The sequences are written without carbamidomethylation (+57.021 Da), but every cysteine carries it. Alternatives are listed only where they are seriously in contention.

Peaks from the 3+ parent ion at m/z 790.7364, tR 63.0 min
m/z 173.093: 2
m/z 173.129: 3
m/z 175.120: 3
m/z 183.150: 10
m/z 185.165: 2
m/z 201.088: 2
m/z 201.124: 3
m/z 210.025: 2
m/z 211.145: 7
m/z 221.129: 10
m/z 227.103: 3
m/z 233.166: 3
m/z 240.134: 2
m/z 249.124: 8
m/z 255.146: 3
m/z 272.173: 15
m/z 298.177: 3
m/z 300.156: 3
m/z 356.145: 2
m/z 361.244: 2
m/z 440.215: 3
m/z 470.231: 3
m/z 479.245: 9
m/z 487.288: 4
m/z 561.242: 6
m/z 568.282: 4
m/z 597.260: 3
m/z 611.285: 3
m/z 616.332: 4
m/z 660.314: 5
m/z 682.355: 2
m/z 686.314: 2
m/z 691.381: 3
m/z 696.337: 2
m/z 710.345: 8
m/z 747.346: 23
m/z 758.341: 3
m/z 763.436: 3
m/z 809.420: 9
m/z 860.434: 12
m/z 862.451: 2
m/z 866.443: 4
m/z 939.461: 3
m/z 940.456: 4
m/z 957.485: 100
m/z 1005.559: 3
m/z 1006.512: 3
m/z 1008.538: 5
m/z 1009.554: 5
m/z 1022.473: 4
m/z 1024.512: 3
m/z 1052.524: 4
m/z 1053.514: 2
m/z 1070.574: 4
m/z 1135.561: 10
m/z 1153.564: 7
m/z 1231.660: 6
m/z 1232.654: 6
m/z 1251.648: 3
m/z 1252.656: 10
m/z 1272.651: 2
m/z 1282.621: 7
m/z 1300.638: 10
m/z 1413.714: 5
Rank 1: LSN[+0.9840]GTHVVGWTFIPLSVCEPR
P(correct): 0.90
Modifications: deamidation on N3 | Formula: C107H164N28O31S | Bond coverage: 15 of 20 | Protein match: tetrahydrofolate synthase (FUG_LOCUS541947, A0A4E9EKS4) | Residues the ladder does not order: L1-S2, N3-H6, C18-E19
Fragment ions:
- 173.129: a2
- 175.120: y1
- 183.150: int IP-CO
- 201.124: b2
- 211.145: int IP
- 221.129: int TF-CO
- 227.103: int EP
- 249.124: int TF
- 255.146: y2-NH3
- 272.173: y2
- 298.177: int PLS
- 356.145: b4-NH3
- 479.245: y8++
- 561.242: y4
- 568.282: b11-H2O++
- 611.285: b6
- 660.314: y5
- 682.355: a7
- 710.345: b7
- 747.346: y6
- 809.420: b8
- 860.434: y7
- 866.443: b9
- 939.461: y8-H2O
- 940.456: y8-NH3
- 957.485: y8
- 1052.524: b10
- 1070.574: y9
- 1135.561: b11-H2O
- 1153.564: b11
- 1282.621: b12-H2O
- 1300.638: b12
- 1413.714: b13

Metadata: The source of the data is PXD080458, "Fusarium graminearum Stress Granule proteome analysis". The sample is from Fusarium graminearum. Sample details: extract: stress granule-enriched fraction. Enzyme used for proteolysis: trypsin. Instrument = Q Exactive.